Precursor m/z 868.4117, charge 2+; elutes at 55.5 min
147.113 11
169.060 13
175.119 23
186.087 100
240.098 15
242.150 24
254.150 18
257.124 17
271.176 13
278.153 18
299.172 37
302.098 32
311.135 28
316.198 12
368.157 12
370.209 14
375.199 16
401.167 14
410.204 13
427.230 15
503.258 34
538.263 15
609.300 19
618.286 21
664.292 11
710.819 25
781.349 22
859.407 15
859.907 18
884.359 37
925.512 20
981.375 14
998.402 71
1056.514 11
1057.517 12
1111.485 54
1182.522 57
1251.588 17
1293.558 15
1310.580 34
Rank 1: EAQGVHDTMFQTIMK
Conf.: about even, 60%
Other candidates: none found
Measured neutral mass: 1734.809 Da
Fragment assignments: 147.113 is y1, 278.153 is y2, 311.135 is b3-H2O, 368.157 is b4-H2O, 664.292 is b12-H2O^2, 859.407 is precursor-H2O^2, 859.907 is precursor-NH3^2, 1251.588 is y10

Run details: Sample conditions: organism: Aurantiochytrium limacinum; strain: ATCC MYA-1381. Peptides were produced with trypsin as the protease. Acquired on Orbitrap Fusion Lumos with HCD.